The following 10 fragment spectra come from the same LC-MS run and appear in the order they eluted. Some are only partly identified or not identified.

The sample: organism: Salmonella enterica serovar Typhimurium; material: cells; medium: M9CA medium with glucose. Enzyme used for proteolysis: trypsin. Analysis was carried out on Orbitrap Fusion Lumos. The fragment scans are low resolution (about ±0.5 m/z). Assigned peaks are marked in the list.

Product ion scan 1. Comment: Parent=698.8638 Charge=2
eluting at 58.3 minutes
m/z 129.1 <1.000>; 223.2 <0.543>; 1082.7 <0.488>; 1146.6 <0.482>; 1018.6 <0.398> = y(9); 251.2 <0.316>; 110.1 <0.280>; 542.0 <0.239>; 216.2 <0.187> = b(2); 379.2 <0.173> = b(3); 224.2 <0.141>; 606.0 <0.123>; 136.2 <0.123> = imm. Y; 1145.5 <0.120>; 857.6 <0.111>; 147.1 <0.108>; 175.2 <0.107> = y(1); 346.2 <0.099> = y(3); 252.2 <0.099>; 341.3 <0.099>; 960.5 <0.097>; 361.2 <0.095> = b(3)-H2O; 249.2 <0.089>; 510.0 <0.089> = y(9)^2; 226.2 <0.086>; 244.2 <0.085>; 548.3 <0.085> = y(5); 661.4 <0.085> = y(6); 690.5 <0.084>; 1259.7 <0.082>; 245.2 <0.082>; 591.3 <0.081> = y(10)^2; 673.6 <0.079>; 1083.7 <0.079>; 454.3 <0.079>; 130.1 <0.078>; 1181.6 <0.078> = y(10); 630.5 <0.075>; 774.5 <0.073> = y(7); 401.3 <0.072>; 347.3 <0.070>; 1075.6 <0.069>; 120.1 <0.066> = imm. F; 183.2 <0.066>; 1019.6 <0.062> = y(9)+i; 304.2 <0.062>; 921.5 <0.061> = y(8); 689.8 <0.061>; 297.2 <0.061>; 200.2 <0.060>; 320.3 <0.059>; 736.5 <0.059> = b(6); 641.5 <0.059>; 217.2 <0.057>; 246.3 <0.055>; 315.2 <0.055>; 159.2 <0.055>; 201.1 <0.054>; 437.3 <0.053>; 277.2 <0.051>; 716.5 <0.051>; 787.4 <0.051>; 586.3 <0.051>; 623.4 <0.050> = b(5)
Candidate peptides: {"SKYPFLLSN(+0.98)GNR": "fairly high, 90%", "SKYPFLLSNGN(+0.98)R": "very low, 5%"}
Too few site-determining ions to place the modification firmly.
Calculated monoisotopic mass: 1395.7147 Da
Neutral mass: 1395.713 Da
Stretches of unproven order: S1-K2, S8-N9, G10-N11

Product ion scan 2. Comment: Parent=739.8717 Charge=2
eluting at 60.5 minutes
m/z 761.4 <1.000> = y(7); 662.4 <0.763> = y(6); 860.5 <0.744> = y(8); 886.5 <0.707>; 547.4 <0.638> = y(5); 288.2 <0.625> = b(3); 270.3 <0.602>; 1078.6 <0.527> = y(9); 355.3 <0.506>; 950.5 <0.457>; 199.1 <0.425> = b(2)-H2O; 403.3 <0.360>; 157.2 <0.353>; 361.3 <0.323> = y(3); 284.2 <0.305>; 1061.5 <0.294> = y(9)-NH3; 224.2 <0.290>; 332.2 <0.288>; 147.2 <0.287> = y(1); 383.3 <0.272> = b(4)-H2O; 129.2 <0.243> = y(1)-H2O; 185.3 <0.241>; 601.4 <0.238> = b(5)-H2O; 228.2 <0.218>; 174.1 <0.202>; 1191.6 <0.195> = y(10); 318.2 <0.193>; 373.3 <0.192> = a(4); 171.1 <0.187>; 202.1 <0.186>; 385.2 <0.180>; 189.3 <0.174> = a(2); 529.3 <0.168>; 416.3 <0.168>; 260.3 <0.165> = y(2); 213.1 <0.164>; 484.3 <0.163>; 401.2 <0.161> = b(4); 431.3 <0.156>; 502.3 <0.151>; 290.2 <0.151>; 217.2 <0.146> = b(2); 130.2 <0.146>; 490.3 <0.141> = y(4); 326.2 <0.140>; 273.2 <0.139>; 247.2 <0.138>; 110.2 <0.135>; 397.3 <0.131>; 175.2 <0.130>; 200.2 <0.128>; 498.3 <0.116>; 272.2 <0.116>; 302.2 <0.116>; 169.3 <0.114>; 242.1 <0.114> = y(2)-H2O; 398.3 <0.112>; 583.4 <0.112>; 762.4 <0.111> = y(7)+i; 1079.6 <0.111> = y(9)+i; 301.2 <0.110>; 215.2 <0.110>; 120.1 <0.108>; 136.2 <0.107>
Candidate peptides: {"ESAIW(+31.99)VVDGETIK": "fairly high, 90%"}
Calculated monoisotopic mass: 1477.7300 Da
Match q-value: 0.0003
Neutral mass: 1477.729 Da
Stretches of unproven order: E1-S2

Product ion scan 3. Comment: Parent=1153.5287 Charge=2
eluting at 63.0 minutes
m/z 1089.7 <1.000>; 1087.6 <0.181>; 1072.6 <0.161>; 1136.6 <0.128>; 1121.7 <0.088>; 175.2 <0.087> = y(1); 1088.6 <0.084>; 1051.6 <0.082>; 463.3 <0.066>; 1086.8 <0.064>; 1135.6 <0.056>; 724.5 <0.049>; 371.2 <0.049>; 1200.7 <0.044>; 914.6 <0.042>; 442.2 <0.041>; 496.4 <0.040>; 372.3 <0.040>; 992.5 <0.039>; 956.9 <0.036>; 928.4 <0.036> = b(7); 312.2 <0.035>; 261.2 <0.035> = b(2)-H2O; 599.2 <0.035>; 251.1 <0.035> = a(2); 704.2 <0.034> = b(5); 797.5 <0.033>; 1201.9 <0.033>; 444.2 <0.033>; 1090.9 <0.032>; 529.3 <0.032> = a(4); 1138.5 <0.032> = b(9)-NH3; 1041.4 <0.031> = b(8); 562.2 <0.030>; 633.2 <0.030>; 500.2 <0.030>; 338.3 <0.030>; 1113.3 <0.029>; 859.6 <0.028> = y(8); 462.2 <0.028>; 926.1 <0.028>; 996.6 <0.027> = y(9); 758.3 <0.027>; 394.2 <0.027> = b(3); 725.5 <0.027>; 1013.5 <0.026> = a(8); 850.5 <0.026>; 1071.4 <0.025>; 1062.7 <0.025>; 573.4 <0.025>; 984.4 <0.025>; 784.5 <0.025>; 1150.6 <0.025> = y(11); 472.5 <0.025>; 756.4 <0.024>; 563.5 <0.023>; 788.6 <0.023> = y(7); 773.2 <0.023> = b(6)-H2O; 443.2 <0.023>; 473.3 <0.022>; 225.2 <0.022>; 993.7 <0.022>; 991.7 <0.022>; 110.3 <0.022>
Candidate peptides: {"DYDYFSHINPGHAPANM(+15.99)AIR selected as M+1": "fairly high, 90%"}
Calculated monoisotopic mass: 2304.0382 Da
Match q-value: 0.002
Neutral mass: 2305.043 Da (M+1 peak)
Stretches of unproven order: D1-D3, Y4-F5, S6-H7, P10-G11, P14-I19

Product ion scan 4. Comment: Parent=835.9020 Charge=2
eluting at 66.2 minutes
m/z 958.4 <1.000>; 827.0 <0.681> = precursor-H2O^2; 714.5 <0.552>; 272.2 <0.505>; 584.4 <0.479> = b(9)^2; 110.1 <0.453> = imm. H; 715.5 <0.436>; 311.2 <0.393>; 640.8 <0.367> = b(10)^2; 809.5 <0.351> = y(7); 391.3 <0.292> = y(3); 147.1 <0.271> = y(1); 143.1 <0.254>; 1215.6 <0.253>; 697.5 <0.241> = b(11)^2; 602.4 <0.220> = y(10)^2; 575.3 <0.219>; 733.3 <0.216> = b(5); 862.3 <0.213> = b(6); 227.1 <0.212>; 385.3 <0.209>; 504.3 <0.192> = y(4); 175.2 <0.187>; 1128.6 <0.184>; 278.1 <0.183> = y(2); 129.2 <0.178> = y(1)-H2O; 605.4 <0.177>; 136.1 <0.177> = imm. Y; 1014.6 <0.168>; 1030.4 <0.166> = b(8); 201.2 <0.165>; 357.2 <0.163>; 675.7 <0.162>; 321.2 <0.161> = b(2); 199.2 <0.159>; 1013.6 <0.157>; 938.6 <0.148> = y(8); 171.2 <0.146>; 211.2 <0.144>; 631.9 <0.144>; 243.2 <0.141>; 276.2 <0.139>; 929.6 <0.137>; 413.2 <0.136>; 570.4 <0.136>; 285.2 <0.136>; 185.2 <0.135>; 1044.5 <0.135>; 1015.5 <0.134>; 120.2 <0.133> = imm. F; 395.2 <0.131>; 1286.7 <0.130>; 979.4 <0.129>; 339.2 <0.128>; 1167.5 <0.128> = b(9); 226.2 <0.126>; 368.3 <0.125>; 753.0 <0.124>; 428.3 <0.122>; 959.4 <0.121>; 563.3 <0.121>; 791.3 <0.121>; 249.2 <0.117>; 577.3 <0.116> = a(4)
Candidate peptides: {"(+42.01)-YDFHQEPAHILMK": "medium, 80%"}
Neutral mass: 1669.789 Da

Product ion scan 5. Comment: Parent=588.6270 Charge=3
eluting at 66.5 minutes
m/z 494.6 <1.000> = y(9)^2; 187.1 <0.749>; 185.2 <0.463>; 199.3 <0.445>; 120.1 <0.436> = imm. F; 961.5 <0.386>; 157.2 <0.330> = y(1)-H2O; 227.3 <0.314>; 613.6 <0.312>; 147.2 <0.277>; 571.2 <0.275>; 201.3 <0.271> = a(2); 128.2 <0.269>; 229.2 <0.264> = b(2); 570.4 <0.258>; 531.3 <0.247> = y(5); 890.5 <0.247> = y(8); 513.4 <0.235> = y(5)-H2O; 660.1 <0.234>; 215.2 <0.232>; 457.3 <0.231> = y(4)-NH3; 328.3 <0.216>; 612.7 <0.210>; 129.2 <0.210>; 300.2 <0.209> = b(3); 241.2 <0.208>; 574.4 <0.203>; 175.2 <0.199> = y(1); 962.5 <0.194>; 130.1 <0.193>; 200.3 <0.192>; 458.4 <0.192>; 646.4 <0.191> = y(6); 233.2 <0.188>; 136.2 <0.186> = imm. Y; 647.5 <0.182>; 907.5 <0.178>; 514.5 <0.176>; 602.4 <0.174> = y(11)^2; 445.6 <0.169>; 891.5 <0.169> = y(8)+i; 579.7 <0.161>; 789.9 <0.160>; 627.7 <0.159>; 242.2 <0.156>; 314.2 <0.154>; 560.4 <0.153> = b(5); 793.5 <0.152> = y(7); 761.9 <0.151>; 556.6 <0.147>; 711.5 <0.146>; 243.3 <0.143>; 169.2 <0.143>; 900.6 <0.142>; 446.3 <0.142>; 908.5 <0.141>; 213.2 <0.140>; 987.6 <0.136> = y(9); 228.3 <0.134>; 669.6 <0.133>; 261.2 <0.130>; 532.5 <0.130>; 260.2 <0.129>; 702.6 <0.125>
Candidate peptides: {"VEAYPSEPPFDGVISR selected as M+1": "high, 99%"}
Calculated monoisotopic mass: 1761.8574 Da
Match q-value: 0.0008
Neutral mass: 1762.859 Da (M+1 peak)
Stretches of unproven order: V1-E2, Y4-P5, S6-E7, G12-S15

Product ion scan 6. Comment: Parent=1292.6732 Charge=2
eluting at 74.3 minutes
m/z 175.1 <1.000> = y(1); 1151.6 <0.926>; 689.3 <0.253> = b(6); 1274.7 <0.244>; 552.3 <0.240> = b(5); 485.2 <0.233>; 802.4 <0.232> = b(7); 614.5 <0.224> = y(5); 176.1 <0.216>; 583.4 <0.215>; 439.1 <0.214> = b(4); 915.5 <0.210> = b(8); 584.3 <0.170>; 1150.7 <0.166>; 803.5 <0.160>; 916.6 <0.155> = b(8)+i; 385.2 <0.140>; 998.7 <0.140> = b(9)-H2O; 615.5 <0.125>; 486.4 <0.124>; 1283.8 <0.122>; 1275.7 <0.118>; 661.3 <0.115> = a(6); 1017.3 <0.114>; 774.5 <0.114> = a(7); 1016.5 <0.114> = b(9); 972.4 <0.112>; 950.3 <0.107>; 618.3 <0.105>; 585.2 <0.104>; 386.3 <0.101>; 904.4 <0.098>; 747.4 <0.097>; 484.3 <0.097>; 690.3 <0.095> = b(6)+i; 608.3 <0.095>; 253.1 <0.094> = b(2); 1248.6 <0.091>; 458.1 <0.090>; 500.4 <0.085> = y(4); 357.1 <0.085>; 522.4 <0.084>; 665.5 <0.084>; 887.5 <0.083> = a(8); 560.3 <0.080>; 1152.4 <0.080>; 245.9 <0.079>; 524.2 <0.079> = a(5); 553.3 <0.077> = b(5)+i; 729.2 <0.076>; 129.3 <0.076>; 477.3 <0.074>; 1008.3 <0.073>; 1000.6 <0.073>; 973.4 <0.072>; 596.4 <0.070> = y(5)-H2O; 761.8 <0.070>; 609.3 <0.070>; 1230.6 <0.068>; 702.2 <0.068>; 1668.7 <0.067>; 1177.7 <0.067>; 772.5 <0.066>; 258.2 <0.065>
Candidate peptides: {"HDGEIHLLTPVNGVENEDNLIVR selected as M+1": "fairly high, 85%"}
Calculated monoisotopic mass: 2582.3089 Da
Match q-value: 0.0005
Neutral mass: 2583.332 Da (M+1 peak)
Stretches of unproven order: H1-D2, G3-E4, P10-D18, L20-V22

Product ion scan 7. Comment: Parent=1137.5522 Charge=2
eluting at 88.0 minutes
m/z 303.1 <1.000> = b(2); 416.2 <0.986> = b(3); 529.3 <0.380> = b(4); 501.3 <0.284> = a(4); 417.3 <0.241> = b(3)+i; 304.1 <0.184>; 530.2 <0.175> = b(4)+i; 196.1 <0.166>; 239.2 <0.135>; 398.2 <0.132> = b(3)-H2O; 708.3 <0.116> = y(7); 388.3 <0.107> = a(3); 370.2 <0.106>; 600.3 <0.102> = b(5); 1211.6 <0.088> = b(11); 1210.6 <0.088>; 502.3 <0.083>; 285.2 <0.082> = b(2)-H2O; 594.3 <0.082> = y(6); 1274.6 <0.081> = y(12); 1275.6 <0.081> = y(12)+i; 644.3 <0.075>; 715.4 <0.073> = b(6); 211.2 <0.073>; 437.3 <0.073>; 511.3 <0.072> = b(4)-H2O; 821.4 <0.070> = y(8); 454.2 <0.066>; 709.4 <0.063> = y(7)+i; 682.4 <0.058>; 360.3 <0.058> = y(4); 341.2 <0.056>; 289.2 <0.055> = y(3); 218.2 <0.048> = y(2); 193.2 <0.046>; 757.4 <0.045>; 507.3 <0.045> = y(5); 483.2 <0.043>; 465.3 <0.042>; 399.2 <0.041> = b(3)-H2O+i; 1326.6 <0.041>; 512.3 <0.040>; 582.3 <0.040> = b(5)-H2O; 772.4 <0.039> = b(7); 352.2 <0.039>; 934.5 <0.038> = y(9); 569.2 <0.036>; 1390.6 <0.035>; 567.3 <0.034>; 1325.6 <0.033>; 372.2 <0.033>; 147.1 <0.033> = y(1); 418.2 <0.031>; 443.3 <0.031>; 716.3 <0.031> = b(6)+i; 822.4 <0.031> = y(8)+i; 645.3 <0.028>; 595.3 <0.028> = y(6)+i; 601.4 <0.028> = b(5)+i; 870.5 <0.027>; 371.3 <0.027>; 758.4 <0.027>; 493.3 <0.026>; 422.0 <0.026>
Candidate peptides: {"(+42.01)-EMLIADGIDPNELLNSM(+15.99)AAAK": "fairly high, 90%"}
Calculated monoisotopic mass: 2273.0919 Da
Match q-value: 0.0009
Neutral mass: 2273.090 Da
Stretches of unproven order: E1-M2, I8-D9, P10-N11

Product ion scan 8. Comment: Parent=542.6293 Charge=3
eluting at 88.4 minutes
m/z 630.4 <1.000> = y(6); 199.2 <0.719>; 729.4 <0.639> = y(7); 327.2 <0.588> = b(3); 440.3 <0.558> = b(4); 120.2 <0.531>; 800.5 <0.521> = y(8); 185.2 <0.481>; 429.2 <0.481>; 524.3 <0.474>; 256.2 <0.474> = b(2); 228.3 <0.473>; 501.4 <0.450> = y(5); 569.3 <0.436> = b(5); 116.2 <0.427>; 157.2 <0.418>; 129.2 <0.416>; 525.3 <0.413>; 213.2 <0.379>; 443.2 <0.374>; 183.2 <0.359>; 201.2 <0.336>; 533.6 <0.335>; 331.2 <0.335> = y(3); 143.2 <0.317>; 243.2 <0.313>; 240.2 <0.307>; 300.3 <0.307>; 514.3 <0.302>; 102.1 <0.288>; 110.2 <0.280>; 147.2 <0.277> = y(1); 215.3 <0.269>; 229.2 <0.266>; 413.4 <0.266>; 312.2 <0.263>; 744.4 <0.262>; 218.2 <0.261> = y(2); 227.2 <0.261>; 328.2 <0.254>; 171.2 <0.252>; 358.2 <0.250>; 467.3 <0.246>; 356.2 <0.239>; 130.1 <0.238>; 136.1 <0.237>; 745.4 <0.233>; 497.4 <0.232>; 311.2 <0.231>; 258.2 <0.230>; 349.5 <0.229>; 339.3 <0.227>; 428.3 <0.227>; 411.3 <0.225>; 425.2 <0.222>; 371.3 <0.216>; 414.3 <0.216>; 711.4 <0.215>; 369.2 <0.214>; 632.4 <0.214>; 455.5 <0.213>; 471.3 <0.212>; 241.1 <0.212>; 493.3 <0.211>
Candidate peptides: {"(+42.01)-NVALEEQAVEAVLAK": "fairly high, 90%"}
Calculated monoisotopic mass: 1624.8672 Da
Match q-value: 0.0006
Neutral mass: 1624.866 Da
Stretches of unproven order: N1-V2, E6-Q7, A11-V12

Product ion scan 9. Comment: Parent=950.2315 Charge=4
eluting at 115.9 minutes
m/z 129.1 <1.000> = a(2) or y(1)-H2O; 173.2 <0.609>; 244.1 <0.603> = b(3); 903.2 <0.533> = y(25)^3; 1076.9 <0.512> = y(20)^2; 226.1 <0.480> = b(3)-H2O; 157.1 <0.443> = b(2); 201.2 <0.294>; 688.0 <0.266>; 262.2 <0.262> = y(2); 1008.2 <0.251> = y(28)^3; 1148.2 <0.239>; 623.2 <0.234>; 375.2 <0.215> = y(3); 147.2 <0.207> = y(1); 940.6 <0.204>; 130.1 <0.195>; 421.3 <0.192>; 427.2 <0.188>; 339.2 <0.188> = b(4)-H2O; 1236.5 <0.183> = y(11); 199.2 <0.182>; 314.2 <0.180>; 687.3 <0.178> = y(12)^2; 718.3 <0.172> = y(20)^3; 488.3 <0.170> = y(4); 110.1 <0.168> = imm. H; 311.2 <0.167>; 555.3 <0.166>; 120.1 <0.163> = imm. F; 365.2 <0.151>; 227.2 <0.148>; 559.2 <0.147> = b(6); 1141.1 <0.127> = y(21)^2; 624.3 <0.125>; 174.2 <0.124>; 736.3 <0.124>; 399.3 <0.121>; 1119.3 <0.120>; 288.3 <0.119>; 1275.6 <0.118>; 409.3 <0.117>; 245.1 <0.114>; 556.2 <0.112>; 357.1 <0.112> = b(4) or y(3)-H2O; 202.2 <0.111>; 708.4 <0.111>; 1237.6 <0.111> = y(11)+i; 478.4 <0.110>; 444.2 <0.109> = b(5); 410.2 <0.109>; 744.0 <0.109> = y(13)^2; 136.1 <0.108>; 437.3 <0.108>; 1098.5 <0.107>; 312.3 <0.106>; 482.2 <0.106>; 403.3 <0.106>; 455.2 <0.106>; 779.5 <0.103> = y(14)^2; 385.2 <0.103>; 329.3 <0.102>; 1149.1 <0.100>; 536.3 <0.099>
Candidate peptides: {"GVSLSDW(+31.99)SDLPDTLKPALEAIALHGTEENFALLDK": "medium, 75%"}
Neutral mass: 3796.897 Da

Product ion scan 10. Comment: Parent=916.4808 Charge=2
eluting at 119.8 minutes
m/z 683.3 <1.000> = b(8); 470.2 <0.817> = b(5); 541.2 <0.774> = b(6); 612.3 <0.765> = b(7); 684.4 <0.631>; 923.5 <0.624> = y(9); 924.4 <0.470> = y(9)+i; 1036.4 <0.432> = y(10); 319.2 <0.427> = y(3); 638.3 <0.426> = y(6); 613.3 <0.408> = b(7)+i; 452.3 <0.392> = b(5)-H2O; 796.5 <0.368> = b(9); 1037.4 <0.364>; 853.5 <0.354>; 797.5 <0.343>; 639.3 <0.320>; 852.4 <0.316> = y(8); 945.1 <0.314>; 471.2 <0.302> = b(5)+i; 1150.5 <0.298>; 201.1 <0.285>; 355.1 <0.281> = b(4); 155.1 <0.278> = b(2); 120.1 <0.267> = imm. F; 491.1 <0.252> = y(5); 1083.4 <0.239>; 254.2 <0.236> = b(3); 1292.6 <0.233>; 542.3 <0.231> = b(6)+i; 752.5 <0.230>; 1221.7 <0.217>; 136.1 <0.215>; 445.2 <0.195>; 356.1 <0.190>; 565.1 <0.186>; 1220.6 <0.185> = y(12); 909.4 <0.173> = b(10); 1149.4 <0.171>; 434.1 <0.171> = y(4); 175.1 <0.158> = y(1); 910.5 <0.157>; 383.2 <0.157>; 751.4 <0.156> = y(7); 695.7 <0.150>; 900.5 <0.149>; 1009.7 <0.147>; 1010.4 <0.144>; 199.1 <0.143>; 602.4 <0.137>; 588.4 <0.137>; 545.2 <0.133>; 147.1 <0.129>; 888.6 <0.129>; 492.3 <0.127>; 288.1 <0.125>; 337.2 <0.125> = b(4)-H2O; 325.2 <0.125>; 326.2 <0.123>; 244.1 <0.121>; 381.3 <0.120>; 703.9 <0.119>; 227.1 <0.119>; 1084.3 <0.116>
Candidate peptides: {"(+26.02)-AGVTDAAALLATLFGDSGR": "fairly high, 90%"}
Calculated monoisotopic mass: 1830.9476 Da
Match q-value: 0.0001
Neutral mass: 1830.947 Da
Stretches of unproven order: A1-G2, S17-G18